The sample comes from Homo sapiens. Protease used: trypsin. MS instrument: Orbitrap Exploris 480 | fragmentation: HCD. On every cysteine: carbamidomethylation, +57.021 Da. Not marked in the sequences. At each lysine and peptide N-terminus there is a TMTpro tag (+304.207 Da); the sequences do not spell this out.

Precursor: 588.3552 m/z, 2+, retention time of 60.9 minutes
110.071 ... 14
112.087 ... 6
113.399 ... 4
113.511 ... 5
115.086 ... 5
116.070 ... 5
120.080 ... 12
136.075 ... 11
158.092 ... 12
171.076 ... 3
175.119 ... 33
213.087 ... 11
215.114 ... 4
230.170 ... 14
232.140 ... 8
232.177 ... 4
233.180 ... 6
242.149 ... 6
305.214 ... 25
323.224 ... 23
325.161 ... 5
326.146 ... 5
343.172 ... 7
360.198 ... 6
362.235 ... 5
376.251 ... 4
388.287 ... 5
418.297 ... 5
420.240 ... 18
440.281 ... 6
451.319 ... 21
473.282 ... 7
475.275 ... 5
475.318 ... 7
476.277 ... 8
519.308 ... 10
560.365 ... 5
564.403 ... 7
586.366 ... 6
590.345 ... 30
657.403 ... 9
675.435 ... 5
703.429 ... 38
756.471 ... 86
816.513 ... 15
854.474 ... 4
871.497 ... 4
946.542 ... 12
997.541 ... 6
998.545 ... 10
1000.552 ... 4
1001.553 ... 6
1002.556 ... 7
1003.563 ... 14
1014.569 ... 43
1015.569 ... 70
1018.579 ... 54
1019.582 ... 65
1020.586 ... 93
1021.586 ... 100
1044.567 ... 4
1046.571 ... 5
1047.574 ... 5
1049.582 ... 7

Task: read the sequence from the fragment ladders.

Precursor m/z 588.3552 at 2+ works out to 1174.696 Da neutral mass.

Starting from water plus a proton (19.018), the y series reads from the C-terminus:
y1 175.119: +156.101 = R
y2 232.140: +57.021 = G
y3 360.198: +128.058 = Q
y4 473.282: +113.084 = L/I
y5 586.366: +113.084 = L/I
y6 657.403: +71.037 = A
y7 756.471: +99.068 = V
Delta mass, final y ion to intact peptide (MH+): 419.23 = D with the terminal +304.21

From the N-terminus, the b series, with one proton (1.007) as its origin:
b1 420.240: +419.233 = D with the terminal +304.21
b2 519.308: +99.068 = V
b3 590.345: +71.037 = A
b4 703.429: +113.084 = L/I
b5 816.513: +113.084 = L/I
(MH+ - H2O) less the final b ion: 341.18 = residues not identified by this step

So the match is DVALLQGR, and its mass works out to 1174.699 Da. The steps do not tell L from I, so the letters chosen there are not shown by the ladders.

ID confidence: very strong
Peak identities:
ion	m/z
y1 +R	175.12
y2 +G	232.14
y3 +Q	360.20
y4 +L	473.28
y5 +L	586.37
y6 +A	657.40
y7 +V	756.47
b1 +D	420.24
b2 +V	519.31
b3 +A	590.35
b4 +L	703.43
b5 +L	816.51
y1-NH3	158.09
y2-NH3	215.11
y3-NH3	343.17
a4	675.44
imm(R-NH3)	112.09
intact tag	305.21